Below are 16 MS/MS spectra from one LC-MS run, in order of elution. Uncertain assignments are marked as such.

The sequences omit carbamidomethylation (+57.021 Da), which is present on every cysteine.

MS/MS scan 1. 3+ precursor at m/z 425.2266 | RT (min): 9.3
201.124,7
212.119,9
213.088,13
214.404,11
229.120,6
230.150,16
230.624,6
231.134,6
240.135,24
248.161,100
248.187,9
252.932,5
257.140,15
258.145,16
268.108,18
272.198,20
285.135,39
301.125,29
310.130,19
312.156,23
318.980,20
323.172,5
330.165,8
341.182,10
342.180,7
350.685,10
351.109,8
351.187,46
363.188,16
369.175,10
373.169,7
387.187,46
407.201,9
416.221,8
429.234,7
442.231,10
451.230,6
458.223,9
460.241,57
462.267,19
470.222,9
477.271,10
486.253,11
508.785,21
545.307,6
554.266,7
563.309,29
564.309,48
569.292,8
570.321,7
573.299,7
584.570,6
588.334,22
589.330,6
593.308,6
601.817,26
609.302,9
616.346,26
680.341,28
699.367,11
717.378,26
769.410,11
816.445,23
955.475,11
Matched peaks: 248.161 [y_2 +TK], 363.188 [y_3 +D], 460.241 [y_4 +P], 230.624 [y_4²⁺], 588.334 [y_5 +K], 717.378 [y_6 +E], 816.445 [y_7 +V], 508.785 [y_8²⁺ +K(lac)], 601.817 [y_10²⁺ +GE], 458.223 [b_4], 230.150 [y_2-H2O], 231.134 [y_2-NH3], 442.231 [y_4-H2O], 570.321 [y_5-H2O], 699.367 [y_6-H2O], 593.308 [y_10-NH3²⁺], 341.182 [internal KPD], 369.175 [internal GEK(lac)-H2O], 387.187 [internal GEK(lac)], 429.234 [internal EK(lac)V], 470.222 [internal EKPD], 486.253 [internal GEK(lac)V]
Candidates:
1. AGEK(lac)VEKPDTK (75%)
2. something unlisted (25%)
Neutral mass: 1272.658 Da

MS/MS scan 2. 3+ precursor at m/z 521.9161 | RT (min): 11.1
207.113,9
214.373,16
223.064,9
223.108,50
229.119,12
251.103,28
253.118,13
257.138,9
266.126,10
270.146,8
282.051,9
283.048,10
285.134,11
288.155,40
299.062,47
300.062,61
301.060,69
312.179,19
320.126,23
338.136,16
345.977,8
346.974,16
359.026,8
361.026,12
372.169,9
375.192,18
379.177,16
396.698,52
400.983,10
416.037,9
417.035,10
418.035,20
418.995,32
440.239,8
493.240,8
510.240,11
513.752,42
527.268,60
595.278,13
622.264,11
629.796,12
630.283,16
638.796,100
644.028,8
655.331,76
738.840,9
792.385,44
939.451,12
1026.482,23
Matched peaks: 312.179 [y_2 +HR], 440.239 [y_3 +Q], 527.268 [y_4 +S], 655.331 [y_5 +Q], 792.385 [y_6 +H], 396.698 [y_6²⁺], 939.451 [y_7 +F], 1026.482 [y_8 +S], 513.752 [y_8²⁺], 595.278 [y_9²⁺ +Y], 638.796 [y_10²⁺ +S], 738.840 [y_11²⁺ +K(lac)], 288.155 [b_2 +SK(lac)], 375.192 [b_3 +S], 510.240 [y_4-NH3], 629.796 [y_10-H2O²⁺], 630.283 [y_10-NH3²⁺], 270.146 [b_2-H2O], 223.108 [internal SY-CO], 251.103 [internal SY], 257.138 [internal FH-CO], 266.126 [internal HQ], 285.134 [internal FH], 320.126 [internal SYS-H2O], 338.136 [internal SYS], 372.169 [internal SFH]
Candidates:
1. SK(lac)SYSFHQSQHR (75%)
2. something unlisted (25%)
Neutral mass: 1562.726 Da

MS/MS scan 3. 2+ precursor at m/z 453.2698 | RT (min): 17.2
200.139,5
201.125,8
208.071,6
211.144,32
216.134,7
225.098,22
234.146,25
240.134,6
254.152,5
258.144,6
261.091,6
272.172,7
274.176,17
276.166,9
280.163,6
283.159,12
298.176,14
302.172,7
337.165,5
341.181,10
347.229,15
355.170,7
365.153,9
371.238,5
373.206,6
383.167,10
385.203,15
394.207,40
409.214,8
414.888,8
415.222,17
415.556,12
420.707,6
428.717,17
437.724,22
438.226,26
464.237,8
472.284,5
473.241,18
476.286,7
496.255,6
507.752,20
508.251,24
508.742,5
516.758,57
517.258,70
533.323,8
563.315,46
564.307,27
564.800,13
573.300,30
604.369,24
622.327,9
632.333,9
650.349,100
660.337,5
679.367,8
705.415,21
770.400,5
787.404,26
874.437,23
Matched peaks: 234.146 [y_2 +SK], 347.229 [y_3 +L], 533.323 [y_5 +SV], 604.369 [y_6 +A], 705.415 [y_7 +T], 302.172 [b_2 +K(lac)T], 373.206 [b_3 +A], 280.163 [b_5²⁺ +SV], 216.134 [y_2-H2O], 274.176 [a_2]
Candidates:
1. K(lac)TASVLSK (40%)
2. something unlisted (60%)
Neutral mass: 904.525 Da

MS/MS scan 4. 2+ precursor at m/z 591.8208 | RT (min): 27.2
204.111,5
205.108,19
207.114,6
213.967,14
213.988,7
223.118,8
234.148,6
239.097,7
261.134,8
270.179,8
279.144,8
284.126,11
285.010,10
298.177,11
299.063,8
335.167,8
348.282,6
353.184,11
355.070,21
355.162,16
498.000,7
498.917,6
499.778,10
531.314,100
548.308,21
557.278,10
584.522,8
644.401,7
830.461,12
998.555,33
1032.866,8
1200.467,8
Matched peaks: 234.148 [y_2 +SK], 531.314 [y_4 +PK(lac)], 644.401 [y_5 +I], 830.461 [y_7 +DA], 998.555 [y_9 +PA], 499.778 [y_9²⁺], 548.308 [y_10²⁺ +P], 353.184 [b_4], 335.167 [b_4-H2O], 284.126 [internal PAD], 298.177 [internal PK(lac)], 355.162 [internal PADA]
Candidates:
1. SPPADAIPK(lac)SK (70%)
2. something unlisted (30%)
Neutral mass: 1181.627 Da

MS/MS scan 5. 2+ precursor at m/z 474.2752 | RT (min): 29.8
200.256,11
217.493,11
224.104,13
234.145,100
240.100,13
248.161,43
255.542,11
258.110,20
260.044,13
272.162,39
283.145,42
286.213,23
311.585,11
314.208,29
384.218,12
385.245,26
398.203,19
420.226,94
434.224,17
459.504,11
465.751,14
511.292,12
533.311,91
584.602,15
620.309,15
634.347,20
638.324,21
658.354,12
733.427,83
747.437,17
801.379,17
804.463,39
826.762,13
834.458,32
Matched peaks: 248.161 [y_2 +TK], 434.224 [y_4 +AD], 634.347 [y_5 +K(lac)], 747.437 [y_6 +L], 834.458 [y_7 +S], 314.208 [b_3 +LSL], 286.213 [a_3]
Candidates:
1. LSLK(lac)ADTK (90%)
Bonds covered: 5 of 7
Protein: Lethal(3)malignant brain tumor-like protein 3 (L3MBTL3, Q96JM7)
Neutral mass: 946.536 Da

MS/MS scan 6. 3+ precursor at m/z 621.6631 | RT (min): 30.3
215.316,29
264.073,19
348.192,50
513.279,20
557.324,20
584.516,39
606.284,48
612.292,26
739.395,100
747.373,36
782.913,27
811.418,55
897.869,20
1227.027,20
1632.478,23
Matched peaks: 513.279 [y_5], 739.395 [y_13²⁺], 782.913 [y_14²⁺ +S], 811.418 [y_15²⁺ +G], 612.292 [b_7]
Candidates:
1. AGLGSPERPPK(lac)TSPGSPR (25%)
2. something unlisted (75%)
Neutral mass: 1861.967 Da

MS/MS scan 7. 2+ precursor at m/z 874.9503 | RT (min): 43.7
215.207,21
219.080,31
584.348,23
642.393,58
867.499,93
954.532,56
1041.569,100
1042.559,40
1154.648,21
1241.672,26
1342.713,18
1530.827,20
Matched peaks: 642.393 [y_5], 867.499 [y_7 +PQ], 954.532 [y_8 +S], 1041.569 [y_9 +S], 1154.648 [y_10 +I], 1241.672 [y_11 +S], 1342.713 [y_12 +T], 1530.827 [y_14 +ST], 219.080 [b_2 +AM(ox)]
Candidates:
1. AM(ox)STTSISSPQPGK(lac)LR (90%)
Bonds covered: 8 of 15
Protein: Drebrin-like protein (DBNL, Q9UJU6)
Neutral mass: 1747.886 Da

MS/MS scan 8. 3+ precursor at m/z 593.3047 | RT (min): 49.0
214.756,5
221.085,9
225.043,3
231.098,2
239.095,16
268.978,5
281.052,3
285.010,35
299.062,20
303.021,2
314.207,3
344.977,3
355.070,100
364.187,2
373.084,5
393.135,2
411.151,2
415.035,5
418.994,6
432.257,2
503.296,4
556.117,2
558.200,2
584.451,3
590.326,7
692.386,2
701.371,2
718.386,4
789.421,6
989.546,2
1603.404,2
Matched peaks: 432.257 [y_4], 503.296 [y_5 +A], 590.326 [y_6 +S], 718.386 [y_7 +Q], 789.421 [y_8 +A], 989.546 [y_9 +K(lac)], 558.200 [b_5-H2O], 231.098 [a_2]
Candidates:
1. EESTEVLK(lac)AQSAGTVR as its M+1 isotope (40%)
2. something unlisted (60%)
Neutral mass: 1776.892 Da (M+1 peak)

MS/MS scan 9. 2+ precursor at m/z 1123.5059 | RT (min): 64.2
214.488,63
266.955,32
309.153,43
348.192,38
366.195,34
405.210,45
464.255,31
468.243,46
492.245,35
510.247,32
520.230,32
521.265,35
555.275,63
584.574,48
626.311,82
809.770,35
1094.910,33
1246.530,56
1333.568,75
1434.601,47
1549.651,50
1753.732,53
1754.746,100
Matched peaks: 468.243 [y_4], 555.275 [y_5 +S], 626.311 [y_6 +A], 1246.530 [y_13], 1333.568 [y_14 +S], 1434.601 [y_15 +T], 1549.651 [y_16 +D], 1753.732 [y_18 +GF], 492.245 [b_4], 348.192 [internal FK(lac)], 405.210 [internal GFK(lac)], 1754.746 [y_18+i]
Candidates:
1. SGFK(lac)GFDTSSSSSNSAASSSFK as its M+1 isotope (40%)
2. something unlisted (60%)
Neutral mass: 2244.997 Da (M+1 peak)

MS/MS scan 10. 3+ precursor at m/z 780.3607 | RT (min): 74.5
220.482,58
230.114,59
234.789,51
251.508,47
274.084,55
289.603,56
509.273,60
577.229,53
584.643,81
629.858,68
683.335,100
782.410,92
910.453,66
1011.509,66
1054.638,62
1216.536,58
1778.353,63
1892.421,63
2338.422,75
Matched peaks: 509.273 [y_4], 683.335 [y_6 +SS], 782.410 [y_7 +V], 910.453 [y_8 +Q], 1011.509 [y_9 +T], 577.229 [b_4]
Candidates:
1. M(ox)DK(lac)NASTFEDVTQVSSAYQK as its M+2 isotope (40%)
2. something unlisted (60%)
Neutral mass: 2338.060 Da (M+2 peak)

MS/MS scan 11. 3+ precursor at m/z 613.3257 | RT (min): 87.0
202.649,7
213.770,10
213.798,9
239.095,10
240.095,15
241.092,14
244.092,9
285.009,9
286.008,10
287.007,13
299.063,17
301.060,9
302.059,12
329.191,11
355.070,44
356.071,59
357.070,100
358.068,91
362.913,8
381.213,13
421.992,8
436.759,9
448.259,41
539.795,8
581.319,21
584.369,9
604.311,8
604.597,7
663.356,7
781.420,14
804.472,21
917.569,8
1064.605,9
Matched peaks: 329.191 [y_3 +PGR], 804.472 [y_6 +FK(lac)K], 917.569 [y_7 +L], 1064.605 [y_8 +F], 663.356 [y_10²⁺ +CT]
Candidates:
1. AVDQVCTFLFK(lac)KPGR (20%)
2. AVDQVCTFLFKK(lac)PGR (15%)
3. something unlisted (65%)
Same sequence; the site is what is uncertain.
Neutral mass: 1836.955 Da

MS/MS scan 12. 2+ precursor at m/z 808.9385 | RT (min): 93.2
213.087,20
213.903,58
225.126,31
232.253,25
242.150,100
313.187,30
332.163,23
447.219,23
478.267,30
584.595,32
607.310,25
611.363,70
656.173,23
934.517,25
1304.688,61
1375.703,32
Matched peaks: 478.267 [y_3 +K(lac)MK], 607.310 [y_4 +E], 934.517 [y_7 +TLL], 1304.688 [y_11], 1375.703 [y_12 +A], 242.150 [b_2 +LQ], 313.187 [b_3 +A], 225.126 [b_2-NH3], 213.087 [internal PD], 332.163 [internal K(lac)M]
Candidates:
1. LQAPDSATLLEK(lac)MK (35%)
2. something unlisted (65%)
Neutral mass: 1615.862 Da

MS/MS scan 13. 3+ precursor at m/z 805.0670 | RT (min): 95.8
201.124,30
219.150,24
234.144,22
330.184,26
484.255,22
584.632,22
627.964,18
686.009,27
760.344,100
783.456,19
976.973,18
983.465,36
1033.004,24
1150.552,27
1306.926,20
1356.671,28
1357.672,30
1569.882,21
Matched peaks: 234.144 [y_2 +SK], 760.344 [y_8], 1356.671 [y_12], 983.465 [y_17²⁺], 1033.004 [y_18²⁺ +V], 201.124 [b_2 +IS], 330.184 [b_3-H2O], 484.255 [internal PK(lac)W], 1357.672 [y_12+i]
Candidates:
1. ISFVEEDVHPK(lac)WIPGAADDSK as its M+1 isotope (40%)
2. something unlisted (60%)
Neutral mass: 2412.179 Da (M+1 peak)

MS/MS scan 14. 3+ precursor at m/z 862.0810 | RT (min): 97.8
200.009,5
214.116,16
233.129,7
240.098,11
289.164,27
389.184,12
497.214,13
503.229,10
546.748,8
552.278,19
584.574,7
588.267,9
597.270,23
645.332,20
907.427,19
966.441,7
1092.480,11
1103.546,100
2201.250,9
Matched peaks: 289.164 [y_3 +GGR], 645.332 [y_6 +LQD], 907.427 [y_8 +FD], 1103.546 [y_10 +PV], 552.278 [y_10²⁺], 497.214 [b_9²⁺], 1092.480 [b_10 +V], 546.748 [b_10²⁺], 597.270 [b_11²⁺ +T], 588.267 [b_11-H2O²⁺]
Candidates:
1. TSGPESSM(ox)K(lac)VTSSIPVFDLQDGGR as its M+1 isotope (40%)
2. something unlisted (60%)
Neutral mass: 2583.221 Da (M+1 peak)

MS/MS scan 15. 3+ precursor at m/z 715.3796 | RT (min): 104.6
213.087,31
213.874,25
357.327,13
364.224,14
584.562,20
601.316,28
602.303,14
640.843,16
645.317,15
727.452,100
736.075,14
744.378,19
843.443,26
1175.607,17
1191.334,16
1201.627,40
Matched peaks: 727.452 [y_6], 364.224 [y_6²⁺], 1201.627 [y_10], 601.316 [y_10²⁺], 744.378 [b_7], 843.443 [b_8 +V], 213.087 [internal PD]
Candidates:
1. VGPQYQAVVPDFDPAK(lac)LAR as its M+1 isotope (40%)
2. something unlisted (60%)
Neutral mass: 2143.117 Da (M+1 peak)

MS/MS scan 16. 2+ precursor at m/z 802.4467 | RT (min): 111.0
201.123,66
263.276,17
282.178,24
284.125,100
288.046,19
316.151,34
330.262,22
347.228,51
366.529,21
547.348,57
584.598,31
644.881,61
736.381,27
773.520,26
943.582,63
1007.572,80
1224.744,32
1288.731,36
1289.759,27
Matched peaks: 347.228 [y_3 +SIK], 547.348 [y_4 +K(lac)], 773.520 [y_6 +LI], 1007.572 [y_8 +SM(ox)], 1288.731 [y_11 +PAL], 644.881 [y_11²⁺], 201.123 [b_2 +SI], 316.151 [b_3 +D], 943.582 [y_8-CH4SO], 284.125 [internal DPA]
Candidates:
1. SIDPALSM(ox)LIK(lac)SIK (40%)
2. something unlisted (60%)
Neutral mass: 1602.879 Da

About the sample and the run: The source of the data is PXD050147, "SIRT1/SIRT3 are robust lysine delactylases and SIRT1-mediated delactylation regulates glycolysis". Organism: Homo sapiens. Conditions of this sample: strain: HepG2; material: cells; health: hepatoblastoma; genotype: SIRT1 knockout; extract: lysine lactylation peptide enrichment (pan anti-Kla). Digestion enzyme: trypsin. Data were collected with HCD fragmentation on Q Exactive HF.